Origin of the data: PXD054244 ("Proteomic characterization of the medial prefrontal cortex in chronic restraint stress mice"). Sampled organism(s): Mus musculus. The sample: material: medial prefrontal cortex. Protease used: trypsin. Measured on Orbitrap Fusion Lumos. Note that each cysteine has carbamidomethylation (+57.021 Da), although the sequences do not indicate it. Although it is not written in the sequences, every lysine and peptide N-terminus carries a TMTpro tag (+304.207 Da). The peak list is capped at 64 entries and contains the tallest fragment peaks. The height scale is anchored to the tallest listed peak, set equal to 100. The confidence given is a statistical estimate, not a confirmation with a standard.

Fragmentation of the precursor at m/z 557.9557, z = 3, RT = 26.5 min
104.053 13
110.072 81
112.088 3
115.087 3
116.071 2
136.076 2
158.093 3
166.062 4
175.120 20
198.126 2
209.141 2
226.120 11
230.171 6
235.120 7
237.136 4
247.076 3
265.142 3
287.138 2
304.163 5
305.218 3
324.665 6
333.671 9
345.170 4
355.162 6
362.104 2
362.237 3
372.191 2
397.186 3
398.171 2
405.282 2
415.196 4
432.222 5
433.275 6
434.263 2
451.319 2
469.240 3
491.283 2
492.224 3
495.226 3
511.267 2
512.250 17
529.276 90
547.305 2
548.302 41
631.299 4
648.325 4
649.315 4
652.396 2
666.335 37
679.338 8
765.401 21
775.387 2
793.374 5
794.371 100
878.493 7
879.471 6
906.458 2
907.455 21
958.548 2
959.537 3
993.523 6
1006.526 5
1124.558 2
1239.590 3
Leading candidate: GADMDIVHPQER, 99%
Molecular formula: C64[13C]7H115N19[15N]2O23S; Error: +4.9 ppm; Bond coverage: 11 of 11; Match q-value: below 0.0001; Observed mass: 1670.845 Da; Residues the ladder does not order: none
Assigned peaks:
104.053 immonium M
110.072 immonium H
112.088 immonium R-NH3
158.093 y1-NH3
175.120 y1
198.126 internal PQ-CO
209.141 internal VH-CO
226.120 internal PQ
235.120 internal HP
237.136 internal VH
247.076 internal DM
265.142 y4^2
287.138 y2-NH3
304.163 y2
305.218 cleaved tag
324.665 y5-H2O^2
333.671 y5^2
355.162 internal PQE
362.104 internal DMD
362.237 b1
405.282 a2
415.196 y3-NH3
432.222 y3
433.275 b2
492.224 internal HPQE
511.267 y4-H2O
512.250 y4-NH3
529.276 y4
548.302 b3
648.325 y5-H2O
649.315 y5-NH3
666.335 y5
679.338 b4
765.401 y6
794.371 b5
878.493 y7
907.455 b6
993.523 y8
1006.526 b7
1124.558 y9
1239.590 y10